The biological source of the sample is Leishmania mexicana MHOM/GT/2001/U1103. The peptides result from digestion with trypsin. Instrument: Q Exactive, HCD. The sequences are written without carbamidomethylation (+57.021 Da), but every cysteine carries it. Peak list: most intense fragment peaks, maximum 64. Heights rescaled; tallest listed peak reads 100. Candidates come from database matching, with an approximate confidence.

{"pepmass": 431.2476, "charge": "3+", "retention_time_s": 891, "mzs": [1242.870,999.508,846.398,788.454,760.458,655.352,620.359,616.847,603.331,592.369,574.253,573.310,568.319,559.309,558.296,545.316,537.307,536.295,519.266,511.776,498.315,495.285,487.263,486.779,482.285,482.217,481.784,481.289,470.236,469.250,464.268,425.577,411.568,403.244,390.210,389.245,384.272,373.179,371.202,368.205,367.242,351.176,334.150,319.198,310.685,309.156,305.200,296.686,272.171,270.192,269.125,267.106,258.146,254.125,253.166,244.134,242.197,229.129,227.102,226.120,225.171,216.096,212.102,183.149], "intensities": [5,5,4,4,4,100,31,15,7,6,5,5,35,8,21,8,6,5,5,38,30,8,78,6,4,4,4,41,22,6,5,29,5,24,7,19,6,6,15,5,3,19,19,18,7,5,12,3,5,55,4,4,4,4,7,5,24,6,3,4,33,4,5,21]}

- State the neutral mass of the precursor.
  Evaluating 3 × (m/z − 1.00728) gives 1290.721 Da.

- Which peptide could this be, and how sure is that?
  RLPNRPAPSQR - high, 90%

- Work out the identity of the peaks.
  y3 +SQR: 390.210
y4 +P: 487.263
y4^2: 244.134
y5 +A: 558.296
y6 +P: 655.352
y9^2 +PNR: 511.776
y10^2 +L: 568.319
b2 +RL: 270.192
b3 +P: 367.242
b4 +N: 481.289
b5^2 +R: 319.198
b7^2 +PA: 403.244
b9^2 +PS: 495.285
b10^2 +Q: 559.309
y3-NH3: 373.179
y4-H2O: 469.250
y4-NH3: 470.236
b2-NH3: 253.166
b4-NH3: 464.268
b5-NH3: 620.359
b5-NH3^2: 310.685
b7-NH3: 788.454
b9-NH3^2: 486.779
a2: 242.197
p-NH3^3: 425.577
int(PN): 212.102
int(SQ): 216.096
int(PNR): 368.205
int(PNRPA): 536.295

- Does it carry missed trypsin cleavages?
  Missed after R1; count 1.

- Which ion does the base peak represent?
  The signal at m/z 655.352 is annotated y6: the last 6 residues (PAPSQR), charge 1+.